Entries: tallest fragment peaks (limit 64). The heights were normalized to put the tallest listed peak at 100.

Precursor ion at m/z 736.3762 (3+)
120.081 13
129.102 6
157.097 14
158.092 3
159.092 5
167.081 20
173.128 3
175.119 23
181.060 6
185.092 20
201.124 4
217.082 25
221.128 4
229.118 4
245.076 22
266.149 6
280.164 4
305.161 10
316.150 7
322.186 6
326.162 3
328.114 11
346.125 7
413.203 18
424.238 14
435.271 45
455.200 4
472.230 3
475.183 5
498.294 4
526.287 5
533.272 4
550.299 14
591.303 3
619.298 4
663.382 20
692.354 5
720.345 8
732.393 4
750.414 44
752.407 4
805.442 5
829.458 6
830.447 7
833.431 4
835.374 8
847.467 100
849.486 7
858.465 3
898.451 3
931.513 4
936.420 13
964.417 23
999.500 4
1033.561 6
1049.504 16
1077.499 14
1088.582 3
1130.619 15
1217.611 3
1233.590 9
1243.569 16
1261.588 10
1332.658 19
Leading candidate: DETFWRELPSVPSLDLFR
Assignment confidence: firm, 99%
Modifications: none; Chemical formula: C102H151N25O30; Precursor mass error: +0.4 ppm; Share of listed intensity explained: 86%
Annotated peaks:
847.467,y7
435.271,y3
750.414,y6
217.082,a2
964.417,b7
175.119,y1
245.076,b2
663.382,y5
167.081,internal-PS-H2O
185.092,internal-PS
413.203,internal-PSLD
1049.504,a8
1243.569,b10-H2O
1130.619,y10
550.299,y4
424.238,y7++
157.097,internal-PS-CO
1077.499,b8
120.081,immonium F
936.420,a7
328.114,b3-H2O
1261.588,b10
305.161,y2-NH3
1233.590,a10
720.345,b12-H2O++
835.374,b6
830.447,y7-NH3
346.125,b3
316.150,internal-SLD
829.458,y7-H2O
1033.561,y9
322.186,y2
159.092,immonium W
526.287,internal-PSLDL
475.183,b4-H2O
201.124,internal-SL
619.298,internal-FWRE
229.118,internal-LD
533.272,y4-NH3
173.128,internal-SL-CO
591.303,internal-TFWR
472.230,internal-WRE
158.092,y1-NH3

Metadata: Sample conditions: run type: standard. Fragmentation technique: HCD. The peptides are synthetic standards.